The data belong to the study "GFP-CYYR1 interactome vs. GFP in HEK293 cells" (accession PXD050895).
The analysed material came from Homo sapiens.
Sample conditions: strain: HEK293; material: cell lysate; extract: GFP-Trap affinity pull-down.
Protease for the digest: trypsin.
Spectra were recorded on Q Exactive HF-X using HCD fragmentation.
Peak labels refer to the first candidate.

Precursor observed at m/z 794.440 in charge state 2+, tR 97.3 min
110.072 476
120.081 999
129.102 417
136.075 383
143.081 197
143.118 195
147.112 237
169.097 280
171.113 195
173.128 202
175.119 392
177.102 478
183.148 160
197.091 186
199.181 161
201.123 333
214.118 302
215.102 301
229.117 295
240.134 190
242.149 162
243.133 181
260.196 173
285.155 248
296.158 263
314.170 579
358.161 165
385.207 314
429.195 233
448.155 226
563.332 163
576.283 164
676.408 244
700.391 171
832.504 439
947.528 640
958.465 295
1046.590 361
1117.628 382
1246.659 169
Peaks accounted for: {"120.08": "imm. F", "947.53": "y8", "314.17": "LEA internal", "832.50": "y7", "175.12": "y1", "1117.63": "y10", "1046.59": "y9", "201.12": "a2", "385.21": "DGVI internal", "229.12": "b2", "296.16": "LEA-H2O internal", "676.41": "y5", "429.20": "DLEA internal", "1246.66": "y11", "358.16": "DLE internal", "563.33": "y4"}
Potential peptides:
1. LDLEAVDGVIFQLR, 99%
Molecular formula: C72H118N18O22; Intensity explained: 50%; Bond coverage: 9 of 13; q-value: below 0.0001; Precursor neutral mass: 1586.865 Da